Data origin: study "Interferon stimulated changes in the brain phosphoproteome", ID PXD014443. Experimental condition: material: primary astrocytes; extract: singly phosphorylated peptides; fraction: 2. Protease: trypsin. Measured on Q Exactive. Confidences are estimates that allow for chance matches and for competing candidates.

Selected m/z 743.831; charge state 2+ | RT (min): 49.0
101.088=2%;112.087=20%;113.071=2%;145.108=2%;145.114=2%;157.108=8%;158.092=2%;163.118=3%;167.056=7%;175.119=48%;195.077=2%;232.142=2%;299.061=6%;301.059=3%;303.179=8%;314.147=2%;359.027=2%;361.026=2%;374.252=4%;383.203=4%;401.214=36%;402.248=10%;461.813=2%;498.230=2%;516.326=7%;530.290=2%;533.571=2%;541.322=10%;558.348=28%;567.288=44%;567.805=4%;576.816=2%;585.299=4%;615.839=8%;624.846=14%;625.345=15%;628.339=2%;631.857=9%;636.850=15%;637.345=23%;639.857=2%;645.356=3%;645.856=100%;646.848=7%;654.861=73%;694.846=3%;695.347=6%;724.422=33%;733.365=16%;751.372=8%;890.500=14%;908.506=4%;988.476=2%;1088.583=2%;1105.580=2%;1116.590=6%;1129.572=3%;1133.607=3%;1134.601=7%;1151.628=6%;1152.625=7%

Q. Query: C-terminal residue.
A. The residue is arginine (R).

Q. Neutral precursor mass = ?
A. The value is 1485.647 Da, the product of (m/z − 1.00728) and 2.

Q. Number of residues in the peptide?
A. The peptide is 11 residues long.

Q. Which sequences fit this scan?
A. (+144.10)-SAVRPS(+79.97)PS(+79.97)PER (prob. 99%)

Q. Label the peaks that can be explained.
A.
imm(R-NH3) 112.087
whole tag 145.108
y1-H2O 157.108
y1-NH3 158.092
y1 175.119
b1 232.142
b2 303.179
a3 374.252
y3-H2O 383.203
y3 401.214
b3 402.248
b4-NH3 541.322
b4 558.348
y5-H3PO4 567.288
precursor-H3PO4²⁺ 694.846
precursor-H3PO4²⁺+i 695.347
b6-H3PO4 724.422
b8-H3PO4 988.476

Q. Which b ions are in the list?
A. b1, b2, b3 and b4.

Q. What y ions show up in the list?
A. y1 and y3.